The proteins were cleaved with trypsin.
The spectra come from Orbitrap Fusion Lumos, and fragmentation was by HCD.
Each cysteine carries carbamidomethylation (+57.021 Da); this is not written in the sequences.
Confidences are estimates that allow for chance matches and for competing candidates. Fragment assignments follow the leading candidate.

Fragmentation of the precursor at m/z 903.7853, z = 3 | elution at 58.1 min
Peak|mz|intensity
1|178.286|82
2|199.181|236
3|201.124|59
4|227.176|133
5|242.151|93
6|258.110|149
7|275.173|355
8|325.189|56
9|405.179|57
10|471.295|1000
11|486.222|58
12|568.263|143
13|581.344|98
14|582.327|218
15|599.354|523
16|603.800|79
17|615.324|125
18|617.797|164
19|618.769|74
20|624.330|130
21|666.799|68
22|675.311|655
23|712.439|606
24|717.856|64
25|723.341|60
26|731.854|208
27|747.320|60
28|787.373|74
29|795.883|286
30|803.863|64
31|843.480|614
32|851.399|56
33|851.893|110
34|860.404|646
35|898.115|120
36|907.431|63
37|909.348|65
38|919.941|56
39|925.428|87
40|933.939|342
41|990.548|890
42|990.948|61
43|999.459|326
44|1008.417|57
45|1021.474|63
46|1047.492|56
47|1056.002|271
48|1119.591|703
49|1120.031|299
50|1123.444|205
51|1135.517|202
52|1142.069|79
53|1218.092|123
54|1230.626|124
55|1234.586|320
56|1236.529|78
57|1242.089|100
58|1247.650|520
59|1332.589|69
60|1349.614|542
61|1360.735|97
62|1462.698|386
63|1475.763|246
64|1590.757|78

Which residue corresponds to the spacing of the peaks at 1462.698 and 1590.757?
gap=128.059; residue=glutamine (Q); residue mass=128.059

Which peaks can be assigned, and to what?
199.181,a2
201.124,y2-NH3
227.176,b2
242.151,internal IQ
258.110,internal QE
275.173,y3
325.189,internal QPV
405.179,internal QEF
471.295,y5
486.222,internal DIQE
568.263,b11^2
582.327,y6-NH3
599.354,y6
615.324,y11-H2O^2
617.797,b12^2
624.330,y11^2
666.799,b13-NH3^2
675.311,b13^2
712.439,y7
723.341,b14-NH3^2
731.854,b14^2
787.373,b15-NH3^2
795.883,b15^2
843.480,y8
851.399,b16-H2O^2
851.893,b16-NH3^2
860.404,b16^2
898.115,parent-NH3^3
907.431,b9
925.428,b17-NH3^2
933.939,b17^2
990.548,y9
990.948,b18-NH3^2
999.459,b18^2
1021.474,b10
1047.492,b19-NH3^2
1056.002,b19^2
1119.591,y10
1120.031,b20^2
1135.517,b11
1218.092,b22^2
1230.626,y11-NH3
1234.586,b12
1242.089,y23^2
1247.650,y11
1332.589,b13-NH3
1349.614,b13
1360.735,y12
1462.698,b14
1475.763,y13
1590.757,b15

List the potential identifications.
IINGGEHADNNVDIQEFMIQPVGAK (99%)

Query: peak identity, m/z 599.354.
The ion y6 accounts for m/z 599.354: the last 6 residues (QPVGAK), charge 1+.

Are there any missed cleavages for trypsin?
No site was missed.

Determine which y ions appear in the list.
y3, y5, y6, y7, y8, y9, y10, y11, y12, y13 and y23.

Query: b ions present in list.
b2, b9, b10, b11, b12, b13, b14, b15, b16, b17, b18, b19, b20 and b22.